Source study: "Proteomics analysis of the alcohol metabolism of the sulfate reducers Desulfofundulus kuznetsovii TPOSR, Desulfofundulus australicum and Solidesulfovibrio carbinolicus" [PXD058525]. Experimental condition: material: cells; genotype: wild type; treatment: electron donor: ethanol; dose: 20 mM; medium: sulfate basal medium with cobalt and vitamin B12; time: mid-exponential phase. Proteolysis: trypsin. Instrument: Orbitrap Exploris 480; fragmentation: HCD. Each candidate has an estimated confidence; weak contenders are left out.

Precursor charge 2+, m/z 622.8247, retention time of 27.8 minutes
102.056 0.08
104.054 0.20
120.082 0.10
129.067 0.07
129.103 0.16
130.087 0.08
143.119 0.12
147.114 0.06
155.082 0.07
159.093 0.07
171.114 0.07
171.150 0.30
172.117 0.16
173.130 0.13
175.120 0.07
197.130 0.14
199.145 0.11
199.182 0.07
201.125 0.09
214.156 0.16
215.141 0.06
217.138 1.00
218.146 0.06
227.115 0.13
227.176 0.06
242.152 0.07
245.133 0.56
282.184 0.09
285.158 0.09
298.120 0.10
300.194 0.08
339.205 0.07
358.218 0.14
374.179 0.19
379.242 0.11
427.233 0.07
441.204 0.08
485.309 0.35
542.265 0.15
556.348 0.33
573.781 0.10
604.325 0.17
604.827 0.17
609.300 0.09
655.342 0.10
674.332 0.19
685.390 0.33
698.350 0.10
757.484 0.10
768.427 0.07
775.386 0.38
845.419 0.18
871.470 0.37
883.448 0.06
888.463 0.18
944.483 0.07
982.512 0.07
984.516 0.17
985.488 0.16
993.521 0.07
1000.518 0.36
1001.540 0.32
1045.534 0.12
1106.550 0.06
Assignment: MLEWEAPAVAK, probability 99%
Calculated monoisotopic mass: 1243.6271 Da
Mass error: +6.2 ppm
Matched intensity: 48%
Cleavages seen: 7 of 10
Source protein: Malate dehydrogenase (C3Y92_04735, A0A4P6HIF0)
Fragment ions:
102.056 0.08 "E immonium"
104.054 0.20 "M immonium"
120.082 0.10 "n/a"
129.067 0.07 "n/a"
129.103 0.16 "y1-H2O"
130.087 0.08 "y1-NH3"
143.119 0.12 "int(AV-CO)"
147.114 0.06 "y1"
155.082 0.07 "n/a"
159.093 0.07 "W immonium"
171.114 0.07 "int(AV)"
171.150 0.30 "n/a"
172.117 0.16 "n/a"
173.130 0.13 "n/a"
175.120 0.07 "n/a"
197.130 0.14 "n/a"
199.145 0.11 "n/a"
199.182 0.07 "n/a"
201.125 0.09 "y2-NH3"
214.156 0.16 "n/a"
215.141 0.06 "n/a"
217.138 1.00 "a2"
218.146 0.06 "y2"
227.115 0.13 "n/a"
227.176 0.06 "n/a"
242.152 0.07 "int(AVA)"
245.133 0.56 "b2"
282.184 0.09 "n/a"
285.158 0.09 "n/a"
298.120 0.10 "n/a"
300.194 0.08 "y3-NH3"
339.205 0.07 "int(APAV)"
358.218 0.14 "n/a"
374.179 0.19 "b3"
379.242 0.11 "n/a"
427.233 0.07 "y8-H2O²⁺"
441.204 0.08 "n/a"
485.309 0.35 "y5"
542.265 0.15 "n/a"
556.348 0.33 "y6"
573.781 0.10 "n/a"
604.325 0.17 "n/a"
604.827 0.17 "n/a"
609.300 0.09 "n/a"
655.342 0.10 "n/a"
674.332 0.19 "n/a"
685.390 0.33 "y7"
698.350 0.10 "n/a"
757.484 0.10 "n/a"
768.427 0.07 "n/a"
775.386 0.38 "n/a"
845.419 0.18 "n/a"
871.470 0.37 "y8"
883.448 0.06 "n/a"
888.463 0.18 "n/a"
944.483 0.07 "n/a"
982.512 0.07 "y9-H2O"
984.516 0.17 "n/a"
985.488 0.16 "n/a"
993.521 0.07 "n/a"
1000.518 0.36 "y9"
1001.540 0.32 "n/a"
1045.534 0.12 "n/a"
1106.550 0.06 "n/a"
Probably co-isolated: MLLITGPNMAGK/2 at m/z 623.34, with 358.218 = b3, 674.332 = y7, 775.386 = y8, 888.463 = y9